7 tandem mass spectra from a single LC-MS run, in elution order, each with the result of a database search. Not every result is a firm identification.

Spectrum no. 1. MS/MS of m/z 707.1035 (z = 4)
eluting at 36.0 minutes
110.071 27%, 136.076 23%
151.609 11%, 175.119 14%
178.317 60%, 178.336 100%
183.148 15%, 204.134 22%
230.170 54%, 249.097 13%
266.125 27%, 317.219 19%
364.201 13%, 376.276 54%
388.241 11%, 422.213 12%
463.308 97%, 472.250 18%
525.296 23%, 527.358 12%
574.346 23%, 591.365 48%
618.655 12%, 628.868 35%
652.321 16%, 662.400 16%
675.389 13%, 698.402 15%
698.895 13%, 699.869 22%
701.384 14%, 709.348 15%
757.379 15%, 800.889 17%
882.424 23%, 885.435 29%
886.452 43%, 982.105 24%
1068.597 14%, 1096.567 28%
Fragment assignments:
110.071  imm(H)
136.076  imm(Y)
230.170  cleaved tag
249.097  b2-NH3
266.125  b2
376.276  y1
422.213  b4
463.308  y2
574.346  y3-NH3
591.365  y3
652.321  b6
662.400  y4
699.869  b11++
709.348  b7
757.379  b12++
800.889  b13++
882.424  b14++
Suggested sequence: HQGVMVGM[Oxidation]GQK[TMT6plex]DSYVGDEAQSK[TMT6plex], confident, 98%
Formula: C113[13C]8H195N31[15N]2O40S2; Precursor error: -1.4 ppm; Explained intensity: 47%; Order taken from the database: H1-Q2, G3-V4, M5-V6, M8-K11, V15-E18

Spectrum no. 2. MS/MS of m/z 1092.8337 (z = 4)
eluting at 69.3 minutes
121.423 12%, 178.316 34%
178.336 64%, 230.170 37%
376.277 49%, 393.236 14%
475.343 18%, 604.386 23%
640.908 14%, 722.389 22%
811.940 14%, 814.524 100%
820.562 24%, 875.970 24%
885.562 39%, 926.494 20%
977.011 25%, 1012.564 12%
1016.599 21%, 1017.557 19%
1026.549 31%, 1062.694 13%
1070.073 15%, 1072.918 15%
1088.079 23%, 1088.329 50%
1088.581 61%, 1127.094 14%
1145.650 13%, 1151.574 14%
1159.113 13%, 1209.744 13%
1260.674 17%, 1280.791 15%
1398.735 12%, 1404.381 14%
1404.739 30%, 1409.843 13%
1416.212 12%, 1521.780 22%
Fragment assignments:
230.170  cleaved tag
376.277  y1
393.236  b1
640.908  y7++
722.389  b4
811.940  b11++
820.562  y3
875.970  b12++
926.494  b13++
977.011  b14++
1017.557  b15-H2O++
1026.549  b15++
1062.694  y5
1070.073  b16++
1072.918  y22+++
1088.079  p-H2O++++
1088.329  p-NH3++++
1088.581  p-NH3++++ isotope
1127.094  b17++
1151.574  b9
1209.744  y6
1280.791  y7
1409.843  y8
Suggested sequence: [TMT6plex]-YLSEVASGDNK[TMT6plex]QTTVSNSQQAYQEAFEISK[TMT6plex]K[TMT6plex] isolated at M+1, likely, 80%

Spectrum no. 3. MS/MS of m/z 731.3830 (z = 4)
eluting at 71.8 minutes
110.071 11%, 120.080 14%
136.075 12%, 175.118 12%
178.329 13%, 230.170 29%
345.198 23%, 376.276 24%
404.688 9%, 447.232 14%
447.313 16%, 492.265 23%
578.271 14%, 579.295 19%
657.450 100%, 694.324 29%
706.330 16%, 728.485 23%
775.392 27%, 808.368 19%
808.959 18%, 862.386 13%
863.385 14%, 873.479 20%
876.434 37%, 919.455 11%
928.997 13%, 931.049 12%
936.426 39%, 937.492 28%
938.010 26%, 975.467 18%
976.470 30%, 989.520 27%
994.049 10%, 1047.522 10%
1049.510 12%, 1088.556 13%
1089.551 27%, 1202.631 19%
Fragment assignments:
120.080  imm(F)
175.118  y1
230.170  cleaved tag
345.198  b1
447.232  y4
492.265  b2
578.271  y5
579.295  b3
694.324  b4
706.330  y6
808.368  b5
808.959  y13++
873.479  y14++
876.434  y8
928.997  y15-NH3++
936.426  b6
989.520  y9
994.049  y16++
1049.510  b7
1202.631  y11
Suggested sequence: [TMT6plex]-N[Deamidated]FSDNQLQEGK[TMT6plex]NVIGLQMGTNR, confident, 99%
Formula: C118[13C]8H206N34[15N]2O41S; Precursor error: -1.4 ppm; Explained intensity: 48%; Protein match: Transgelin-2 (TAGLN2, P37802); Order taken from the database: G10-K11, N12-V13, G15-L16, G19-N21

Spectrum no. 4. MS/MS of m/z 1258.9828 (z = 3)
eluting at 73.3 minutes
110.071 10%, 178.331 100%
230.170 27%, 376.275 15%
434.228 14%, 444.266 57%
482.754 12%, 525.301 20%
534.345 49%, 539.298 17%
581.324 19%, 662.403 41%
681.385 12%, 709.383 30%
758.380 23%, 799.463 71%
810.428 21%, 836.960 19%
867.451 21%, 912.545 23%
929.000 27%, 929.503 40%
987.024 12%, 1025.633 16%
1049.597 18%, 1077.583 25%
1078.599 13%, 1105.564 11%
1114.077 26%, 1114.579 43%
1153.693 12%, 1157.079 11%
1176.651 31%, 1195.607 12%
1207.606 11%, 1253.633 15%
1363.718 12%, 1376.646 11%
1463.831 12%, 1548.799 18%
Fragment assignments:
110.071  imm(H)
230.170  cleaved tag
376.275  y1
434.228  b6++
444.266  b2
482.754  b7++
534.345  y3
539.298  b8++
581.324  b3
662.403  y4
681.385  a4
709.383  b4
799.463  y5
810.428  b5
867.451  b6
912.545  y6
929.000  y14++
929.503  y14++ isotope
1025.633  y7
1049.597  a8
1077.583  b8
1105.564  y18-NH3++
1114.077  y18++
1114.579  y18++ isotope
1153.693  y8
1176.651  b9
1463.831  y10
1548.799  b12
Suggested sequence: [TMT6plex]-VDHQTGPIVWGEPGTN[Deamidated]GQHAFYQLIHQGTK[TMT6plex], probable, 90%
Formula: C165[13C]8H258N44[15N]2O49; Precursor error: -1.4 ppm; Explained intensity: 74%; Protein match: Glucose-6-phosphate isomerase (GPI, P06744); Order taken from the database: V1-D2, W10-E12, P13-N16, G17-A20, F21-Y22, G28-T29

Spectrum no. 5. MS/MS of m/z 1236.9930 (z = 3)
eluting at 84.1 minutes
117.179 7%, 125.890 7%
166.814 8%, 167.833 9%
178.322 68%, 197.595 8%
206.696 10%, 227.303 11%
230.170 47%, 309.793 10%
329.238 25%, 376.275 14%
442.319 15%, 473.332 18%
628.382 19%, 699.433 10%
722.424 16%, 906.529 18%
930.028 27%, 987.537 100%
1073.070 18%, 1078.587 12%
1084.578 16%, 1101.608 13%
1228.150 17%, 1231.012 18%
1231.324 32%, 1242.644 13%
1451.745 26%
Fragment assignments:
230.170  cleaved tag
329.238  b1
376.275  y1
442.319  b2
628.382  b4
699.433  b5
722.424  y5
906.529  y7
930.028  b14++
987.537  b15++
1073.070  b17++
1078.587  y9
1101.608  b9
1231.012  p-H2O+++
1231.324  p-NH3+++
1242.644  b20++
1451.745  y12
Suggested sequence: [TMT6plex]-VLGEAMTGISQNAK[TMT6plex]N[Deamidated]GNLPEFGDAISTASK[TMT6plex], probable, 85%
Formula: C152[13C]12H269N38[15N]3O53S; Precursor error: -2.1 ppm; Explained intensity: 69%; Protein match: Talin-1 (TLN1, Q9Y490); Order taken from the database: G3-E4, M6-I9, S10-K14, G16-N17, P19-E20, G22-D23, A24-I25, S26-S29

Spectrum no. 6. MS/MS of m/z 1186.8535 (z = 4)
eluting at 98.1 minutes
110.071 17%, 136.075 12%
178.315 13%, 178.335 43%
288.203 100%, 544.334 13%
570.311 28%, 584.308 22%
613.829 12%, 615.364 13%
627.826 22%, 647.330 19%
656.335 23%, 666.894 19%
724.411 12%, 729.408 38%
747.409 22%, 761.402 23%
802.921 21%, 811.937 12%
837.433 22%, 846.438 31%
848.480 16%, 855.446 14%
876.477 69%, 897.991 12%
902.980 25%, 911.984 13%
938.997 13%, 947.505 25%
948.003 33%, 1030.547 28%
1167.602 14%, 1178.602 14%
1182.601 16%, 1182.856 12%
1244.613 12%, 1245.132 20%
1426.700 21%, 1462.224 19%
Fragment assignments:
110.071  imm(H)
136.075  imm(Y)
288.203  y2
544.334  b3
584.308  b9++
615.364  b4
627.826  b10++
647.330  b11-H2O++
656.335  b11++
666.894  y9++
724.411  y10++
729.408  b5
761.402  b13++
802.921  b14-H2O++
811.937  b14++
846.438  b15-H2O++
848.480  a6
855.446  b15++
876.477  b6
902.980  b16-H2O++
911.984  b16++
938.997  y15++
947.505  b17++
948.003  b17++ isotope
1030.547  b8
1167.602  b9
1178.602  y19-NH3++
1182.601  p-NH3++++
1182.856  p-NH3++++ isotope
1244.613  y20++
Suggested sequence: [TMT6plex]-TNVANFPGHSGPITSIAFSEN[Deamidated]GYYLATAADDSSVK[TMT6plex]LWDLR, probable, 90%
Formula: C208[13C]8H325N51[15N]2O67; Precursor error: -0.3 ppm; Explained intensity: 77%; Protein match: Pre-mRNA-processing factor 19 (PRPF19, Q9UMS4); Order taken from the database: T1-V3, P7-G8, P12-I13, F18-E20, N21-L25, A26-D30, S32-D38, L39-R40

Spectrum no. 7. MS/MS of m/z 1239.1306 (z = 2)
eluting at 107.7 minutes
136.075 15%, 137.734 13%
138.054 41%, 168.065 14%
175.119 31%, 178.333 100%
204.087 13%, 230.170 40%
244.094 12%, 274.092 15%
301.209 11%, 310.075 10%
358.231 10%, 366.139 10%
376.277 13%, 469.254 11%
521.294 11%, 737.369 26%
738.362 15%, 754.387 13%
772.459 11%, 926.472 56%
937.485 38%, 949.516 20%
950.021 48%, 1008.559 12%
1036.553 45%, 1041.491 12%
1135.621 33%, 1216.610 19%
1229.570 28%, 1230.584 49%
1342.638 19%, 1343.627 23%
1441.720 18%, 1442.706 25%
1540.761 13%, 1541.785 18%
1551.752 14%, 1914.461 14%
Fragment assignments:
136.075  imm(Y)
175.119  y1
230.170  cleaved tag
301.209  b1
358.231  b2
469.254  y3
521.294  b3
737.369  b5
738.362  y6-H2O
926.472  y8
937.485  b6
1008.559  a7
1036.553  b7
1041.491  y9
1135.621  b8
1229.570  y11
1342.638  y12
1441.720  y13
1540.761  y14
Suggested sequence: [TMT6plex]-AGYTDK[Lactyl]VVIGMDVAASEFFR, likely, 75%

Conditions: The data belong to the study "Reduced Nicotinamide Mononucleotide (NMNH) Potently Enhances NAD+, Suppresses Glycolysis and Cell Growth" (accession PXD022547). The sample originates from Homo sapiens. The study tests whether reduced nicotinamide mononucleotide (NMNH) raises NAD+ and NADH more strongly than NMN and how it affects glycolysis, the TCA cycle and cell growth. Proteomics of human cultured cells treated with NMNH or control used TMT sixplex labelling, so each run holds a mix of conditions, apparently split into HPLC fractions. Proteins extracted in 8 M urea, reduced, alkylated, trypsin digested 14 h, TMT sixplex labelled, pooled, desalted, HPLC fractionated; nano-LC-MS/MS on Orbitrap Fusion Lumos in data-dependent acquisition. The sample: material: cultured cells. Proteins were cut into peptides with trypsin. Run on Orbitrap Fusion Lumos, fragmented with HCD.